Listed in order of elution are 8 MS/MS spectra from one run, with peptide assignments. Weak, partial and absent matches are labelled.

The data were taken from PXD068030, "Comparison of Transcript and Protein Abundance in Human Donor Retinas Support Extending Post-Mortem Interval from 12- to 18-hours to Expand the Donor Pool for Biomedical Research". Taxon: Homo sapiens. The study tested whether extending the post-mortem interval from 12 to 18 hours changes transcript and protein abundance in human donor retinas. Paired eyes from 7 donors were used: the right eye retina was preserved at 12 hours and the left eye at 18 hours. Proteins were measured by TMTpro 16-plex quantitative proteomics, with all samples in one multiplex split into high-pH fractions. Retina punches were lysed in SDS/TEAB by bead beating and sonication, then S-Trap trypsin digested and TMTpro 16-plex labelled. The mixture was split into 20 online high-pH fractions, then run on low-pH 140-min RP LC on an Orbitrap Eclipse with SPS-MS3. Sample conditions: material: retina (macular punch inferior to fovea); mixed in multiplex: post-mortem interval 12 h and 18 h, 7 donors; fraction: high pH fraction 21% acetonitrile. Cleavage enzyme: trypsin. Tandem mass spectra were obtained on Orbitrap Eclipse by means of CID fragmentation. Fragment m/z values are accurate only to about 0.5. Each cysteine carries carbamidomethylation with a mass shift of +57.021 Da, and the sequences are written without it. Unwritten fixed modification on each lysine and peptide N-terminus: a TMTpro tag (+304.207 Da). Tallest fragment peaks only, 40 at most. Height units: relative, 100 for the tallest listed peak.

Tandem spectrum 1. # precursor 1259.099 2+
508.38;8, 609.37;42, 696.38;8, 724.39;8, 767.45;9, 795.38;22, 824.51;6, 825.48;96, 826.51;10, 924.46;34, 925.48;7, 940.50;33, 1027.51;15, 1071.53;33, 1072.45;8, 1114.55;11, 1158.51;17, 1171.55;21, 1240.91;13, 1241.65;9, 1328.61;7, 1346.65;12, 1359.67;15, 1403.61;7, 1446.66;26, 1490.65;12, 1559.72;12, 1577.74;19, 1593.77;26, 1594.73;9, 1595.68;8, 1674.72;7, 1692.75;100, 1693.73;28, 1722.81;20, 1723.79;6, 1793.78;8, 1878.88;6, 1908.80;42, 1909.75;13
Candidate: SCSGVEFSTSGSSN[+0.9840]TDTGK 99%
Assignments:
- 508.38: y2
- 609.37: y3
- 696.38: b4
- 724.39: y4
- 767.45: a5
- 795.38: b5
- 825.48: y5
- 826.51: y5 M+1
- 924.46: b6
- 925.48: b6 M+1
- 940.50: y6
- 1027.51: y7
- 1071.53: b7
- 1072.45: b7 M+1
- 1114.55: y8
- 1158.51: b8
- 1171.55: y9
- 1241.65: b9-H2O or y10-NH3
- 1328.61: b10-H2O
- 1346.65: b10
- 1359.67: y11
- 1403.61: b11
- 1446.66: y12
- 1490.65: b12
- 1559.72: b13-H2O
- 1577.74: b13
- 1593.77: y13
- 1594.73: y13 M+1
- 1674.72: b14-H2O
- 1692.75: b14
- 1693.73: b14 M+1
- 1722.81: y14
- 1723.79: y14 M+1
- 1793.78: b15
- 1878.88: y16
- 1908.80: b16
- 1909.75: b16 M+1

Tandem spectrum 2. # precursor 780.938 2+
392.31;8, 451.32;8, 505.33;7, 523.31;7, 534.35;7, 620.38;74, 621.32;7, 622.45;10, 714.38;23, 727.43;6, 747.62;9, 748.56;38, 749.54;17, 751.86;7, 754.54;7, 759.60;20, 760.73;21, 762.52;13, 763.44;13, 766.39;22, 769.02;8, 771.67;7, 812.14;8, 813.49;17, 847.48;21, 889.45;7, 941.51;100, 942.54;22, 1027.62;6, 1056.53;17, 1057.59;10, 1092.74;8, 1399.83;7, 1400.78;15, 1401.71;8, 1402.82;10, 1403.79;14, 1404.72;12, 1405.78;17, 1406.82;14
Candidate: SLN[+0.9840]GAVPLGSNAR 99%
Assignments:
- 392.31: b1
- 505.33: b2
- 620.38: b3
- 621.32: b3 M+1
- 714.38: y7
- 748.56: b5
- 749.54: b5 M+1
- 813.49: y8
- 847.48: b6
- 941.51: y10
- 942.54: y10 M+1
- 1056.53: y11

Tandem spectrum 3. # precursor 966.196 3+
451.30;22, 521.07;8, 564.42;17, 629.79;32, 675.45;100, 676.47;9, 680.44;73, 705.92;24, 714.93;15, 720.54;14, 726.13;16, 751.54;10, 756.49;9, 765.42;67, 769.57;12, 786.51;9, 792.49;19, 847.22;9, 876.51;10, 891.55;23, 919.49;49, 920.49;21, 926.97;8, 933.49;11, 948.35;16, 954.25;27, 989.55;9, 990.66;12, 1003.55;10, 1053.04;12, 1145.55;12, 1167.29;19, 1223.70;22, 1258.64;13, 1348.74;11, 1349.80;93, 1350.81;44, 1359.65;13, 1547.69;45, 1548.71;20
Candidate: VEEQEPELTSTPN[+0.9840]FVVEVIK 95%
Assignments:
- 451.30: y1
- 564.42: y2
- 629.79: b8++
- 675.45: y9++
- 680.44: b9++
- 714.93: b10-H2O++
- 726.13: y10++
- 765.42: b11-H2O++
- 769.57: y11++
- 792.49: y4
- 876.51: y13++
- 891.55: y5
- 919.49: b5
- 920.49: b5 M+1
- 954.25: b14++
- 989.55: y15++
- 990.66: y6
- 1003.55: b15++
- 1053.04: b16++
- 1145.55: b7
- 1167.29: b18++
- 1223.70: b19++
- 1258.64: b8
- 1349.80: y9
- 1350.81: y9 M+1
- 1359.65: b9
- 1547.69: b11
- 1548.71: b11 M+1

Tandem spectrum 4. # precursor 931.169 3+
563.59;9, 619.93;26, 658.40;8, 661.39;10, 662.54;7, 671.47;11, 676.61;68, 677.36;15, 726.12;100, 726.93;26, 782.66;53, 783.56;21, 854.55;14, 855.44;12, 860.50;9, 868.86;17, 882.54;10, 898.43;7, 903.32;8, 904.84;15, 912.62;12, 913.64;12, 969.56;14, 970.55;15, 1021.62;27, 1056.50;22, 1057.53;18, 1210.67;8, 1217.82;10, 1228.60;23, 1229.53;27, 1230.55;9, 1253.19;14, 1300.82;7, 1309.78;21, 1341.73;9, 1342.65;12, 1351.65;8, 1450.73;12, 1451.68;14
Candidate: TLSSSDTELLVLN[+0.9840]GSDPVAEVAIR 40%; or none of these 60%
Assignments:
- 658.40: y6
- 671.47: y13++
- 676.61: b10++
- 726.12: b11++
- 782.66: b12++
- 854.55: y8
- 868.86: b14++
- 898.43: y17++
- 969.56: y9
- 1056.50: y10
- 1057.53: y10 M+1
- 1210.67: a9 or y12-H2O
- 1228.60: y12
- 1341.73: y13
- 1351.65: b10
- 1450.73: b11

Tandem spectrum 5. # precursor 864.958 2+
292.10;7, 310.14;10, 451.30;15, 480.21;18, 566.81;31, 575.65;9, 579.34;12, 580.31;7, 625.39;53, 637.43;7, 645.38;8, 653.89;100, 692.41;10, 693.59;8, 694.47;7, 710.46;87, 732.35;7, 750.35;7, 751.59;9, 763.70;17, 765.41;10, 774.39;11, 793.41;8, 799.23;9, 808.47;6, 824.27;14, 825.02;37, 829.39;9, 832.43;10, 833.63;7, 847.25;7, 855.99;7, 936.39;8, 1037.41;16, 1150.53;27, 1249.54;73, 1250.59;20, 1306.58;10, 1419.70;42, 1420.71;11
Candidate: EEMELTLVGLQY 99%
Assignments:
- 292.10: y2-H2O
- 310.14: y2
- 480.21: y4
- 579.34: y5
- 692.41: y6
- 793.41: y7
- 855.99: precursor-H2O++
- 936.39: b5
- 1037.41: b6
- 1150.53: b7
- 1249.54: b8
- 1250.59: b8 M+1
- 1306.58: b9
- 1419.70: b10
- 1420.71: b10 M+1

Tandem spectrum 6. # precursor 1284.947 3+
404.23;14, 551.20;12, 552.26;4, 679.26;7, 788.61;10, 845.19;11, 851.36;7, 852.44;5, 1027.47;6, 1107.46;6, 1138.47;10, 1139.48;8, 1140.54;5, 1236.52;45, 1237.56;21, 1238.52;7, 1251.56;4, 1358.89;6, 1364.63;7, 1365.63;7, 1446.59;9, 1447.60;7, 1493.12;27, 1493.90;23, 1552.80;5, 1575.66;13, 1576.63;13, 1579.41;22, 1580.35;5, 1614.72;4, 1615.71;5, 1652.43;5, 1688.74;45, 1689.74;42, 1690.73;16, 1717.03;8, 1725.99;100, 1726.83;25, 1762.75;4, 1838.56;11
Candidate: VTEDENDEPIEIPSEDDGTVLLSTVTAQFPGAC 90%
Assignments:
- 404.23: b1
- 551.20: y5
- 552.26: y5 M+1
- 679.26: y6
- 788.61: b11++
- 845.19: b12++
- 851.36: y8
- 852.44: y8 M+1
- 1107.46: b7
- 1138.47: y11
- 1139.48: y11 M+1
- 1236.52: b8
- 1237.56: b8 M+1
- 1251.56: y12
- 1364.63: y13
- 1365.63: y13 M+1
- 1446.59: b10
- 1447.60: b10 M+1
- 1493.12: b25-H2O++ or b25-NH3++
- 1575.66: b11
- 1576.63: b11 M+1
- 1688.74: b12
- 1689.74: b12 M+1

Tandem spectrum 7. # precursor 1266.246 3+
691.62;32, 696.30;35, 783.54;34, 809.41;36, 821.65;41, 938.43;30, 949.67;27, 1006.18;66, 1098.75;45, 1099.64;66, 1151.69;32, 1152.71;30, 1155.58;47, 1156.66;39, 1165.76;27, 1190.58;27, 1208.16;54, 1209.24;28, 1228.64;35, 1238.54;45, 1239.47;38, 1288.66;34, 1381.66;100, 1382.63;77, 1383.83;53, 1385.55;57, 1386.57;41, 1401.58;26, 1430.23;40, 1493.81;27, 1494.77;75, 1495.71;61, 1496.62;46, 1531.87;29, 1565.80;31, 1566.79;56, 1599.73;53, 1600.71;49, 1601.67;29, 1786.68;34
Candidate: SEEDDQFIILACDGIWDVM[+15.9949]GNEELCDFVR at M+1 85%; or none of these 15%
Assignments:
- 696.30: y5
- 809.41: y6
- 938.43: y7
- 949.67: b14++
- 1006.18: b15++
- 1151.69: y19++
- 1155.58: b7
- 1208.16: y20++
- 1238.54: y10
- 1239.47: y10 M+1
- 1381.66: b9
- 1382.63: b9 M+1
- 1385.55: y11
- 1386.57: y11 M+1
- 1494.77: b10
- 1495.71: b10 M+1
- 1565.80: b11
- 1599.73: y13
- 1600.71: y13 M+1

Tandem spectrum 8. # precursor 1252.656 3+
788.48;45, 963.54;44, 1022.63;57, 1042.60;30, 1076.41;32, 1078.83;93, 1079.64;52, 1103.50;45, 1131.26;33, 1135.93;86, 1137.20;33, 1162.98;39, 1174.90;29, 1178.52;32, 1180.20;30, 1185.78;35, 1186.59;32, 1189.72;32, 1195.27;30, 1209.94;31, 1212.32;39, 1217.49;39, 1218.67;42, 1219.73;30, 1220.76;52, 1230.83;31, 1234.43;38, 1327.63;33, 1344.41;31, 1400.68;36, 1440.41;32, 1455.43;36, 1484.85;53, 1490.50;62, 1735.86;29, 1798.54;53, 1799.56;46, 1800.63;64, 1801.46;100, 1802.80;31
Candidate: DLEDADLLIQLEAFEEAKAEDEEELLR at M+1 85%; or none of these 15%
Assignments:
- 788.48: y6
- 963.54: b6
- 1076.41: b7
- 1103.50: y9
- 1162.98: y17++
- 1189.72: b8
- 1735.86: y12